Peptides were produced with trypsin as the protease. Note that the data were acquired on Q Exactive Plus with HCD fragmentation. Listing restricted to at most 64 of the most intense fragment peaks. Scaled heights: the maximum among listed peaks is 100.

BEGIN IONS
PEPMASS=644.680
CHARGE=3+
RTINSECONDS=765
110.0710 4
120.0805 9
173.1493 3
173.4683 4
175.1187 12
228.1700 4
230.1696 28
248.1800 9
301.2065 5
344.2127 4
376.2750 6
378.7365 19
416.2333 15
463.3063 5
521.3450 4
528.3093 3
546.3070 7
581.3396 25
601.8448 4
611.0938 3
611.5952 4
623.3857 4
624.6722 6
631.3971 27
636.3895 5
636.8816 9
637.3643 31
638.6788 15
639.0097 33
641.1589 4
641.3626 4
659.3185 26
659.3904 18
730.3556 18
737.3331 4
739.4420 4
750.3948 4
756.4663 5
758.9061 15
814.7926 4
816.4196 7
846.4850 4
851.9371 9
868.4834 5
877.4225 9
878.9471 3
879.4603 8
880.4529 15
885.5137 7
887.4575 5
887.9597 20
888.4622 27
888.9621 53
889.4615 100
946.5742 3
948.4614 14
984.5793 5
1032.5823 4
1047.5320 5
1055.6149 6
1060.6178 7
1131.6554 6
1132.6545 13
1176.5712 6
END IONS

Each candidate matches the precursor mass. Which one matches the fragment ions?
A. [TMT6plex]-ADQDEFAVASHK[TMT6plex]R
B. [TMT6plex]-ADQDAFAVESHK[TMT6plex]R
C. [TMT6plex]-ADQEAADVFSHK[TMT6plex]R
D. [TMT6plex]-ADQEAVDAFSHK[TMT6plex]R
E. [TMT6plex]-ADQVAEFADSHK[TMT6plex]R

The peptide is [TMT6plex]-ADQDAFAVESHK[TMT6plex]R (B).

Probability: 0.99
Marked peaks: 175.12 (y(1) +R) | 756.47 (y(4) +SHK[TMT6plex]) | 378.74 (y(4)²⁺) | 885.51 (y(5) +E) | 984.58 (y(6) +V) | 1055.61 (y(7) +A) | 528.31 (y(7)²⁺) | 601.84 (y(8)²⁺ +F) | 637.36 (y(9)²⁺ +A) | 758.91 (y(11)²⁺ +QD) | 816.42 (y(12)²⁺ +D) | 301.21 (b(1) +[TMT6plex]-A) | 416.23 (b(2) +D) | 659.32 (b(4) +QD) | 730.36 (b(5) +A) | 877.42 (b(6) +F) | 948.46 (b(7) +A) | 1047.53 (b(8) +V) | 1176.57 (b(9) +E) | 879.46 (b(12)²⁺ +SHK[TMT6plex]) | 739.44 (y(4)-NH3) | 868.48 (y(5)-NH3) | 750.39 (y(11)-NH3²⁺) | 638.68 (parent-H2O³⁺) | 639.01 (parent-NH3³⁺) | 110.07 (Imm-H) | 120.08 (Imm-F) | 230.17 (cleaved tag)